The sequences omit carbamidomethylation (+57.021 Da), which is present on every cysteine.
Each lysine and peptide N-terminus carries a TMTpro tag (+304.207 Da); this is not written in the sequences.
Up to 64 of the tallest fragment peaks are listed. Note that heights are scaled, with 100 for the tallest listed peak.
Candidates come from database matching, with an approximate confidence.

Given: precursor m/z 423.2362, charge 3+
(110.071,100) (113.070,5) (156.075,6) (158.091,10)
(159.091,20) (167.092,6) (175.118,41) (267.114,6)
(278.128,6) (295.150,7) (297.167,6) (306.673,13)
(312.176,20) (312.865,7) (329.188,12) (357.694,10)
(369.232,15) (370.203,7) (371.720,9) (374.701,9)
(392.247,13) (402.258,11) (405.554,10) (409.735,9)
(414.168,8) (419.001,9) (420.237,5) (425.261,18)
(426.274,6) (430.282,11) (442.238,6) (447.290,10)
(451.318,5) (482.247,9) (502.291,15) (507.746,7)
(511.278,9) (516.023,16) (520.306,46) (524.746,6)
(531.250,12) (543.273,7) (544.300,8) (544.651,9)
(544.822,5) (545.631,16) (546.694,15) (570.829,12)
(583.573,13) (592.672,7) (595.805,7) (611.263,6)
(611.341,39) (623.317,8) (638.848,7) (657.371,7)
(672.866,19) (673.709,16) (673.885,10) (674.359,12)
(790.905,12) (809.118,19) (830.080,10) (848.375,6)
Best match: SQHWLHR
Estimated probability: 0.98
Modifications: only the fixed ones
Precursor error: -3.0 ppm
Bond coverage: 6 of 6
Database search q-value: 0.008
Species: Homo sapiens
Observed mass: 1266.687 Da
Order not shown by the fragments: none
Assigned peaks: [(110.071, "H immonium"), (158.091, "y1-NH3"), (159.091, "W immonium"), (175.118, "y1"), (295.150, "y2-NH3"), (312.176, "y2"), (329.188, "b3²⁺"), (374.701, "y5²⁺"), (392.247, "b1"), (425.261, "y3"), (502.291, "b2-H2O"), (520.306, "b2"), (611.341, "y4"), (657.371, "b3")]

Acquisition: The sample originates from Homo sapiens. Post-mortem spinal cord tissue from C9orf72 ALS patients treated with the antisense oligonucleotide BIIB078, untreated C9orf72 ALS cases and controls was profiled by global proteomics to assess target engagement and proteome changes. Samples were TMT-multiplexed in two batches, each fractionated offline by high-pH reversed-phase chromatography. Urea lysis, LysC/trypsin digestion, HLB desalting, TMT labelling with a pooled internal standard per batch, high-pH reversed-phase offline fractionation, nano C18 180-min gradient, data-dependent HCD MS/MS on Orbitrap Astral. Sample details: run type: fraction series; material: spinal cord tissue; extract: high-pH reversed-phase peptide fraction; fraction: 87. Digested with trypsin. Acquired on Orbitrap Astral with HCD.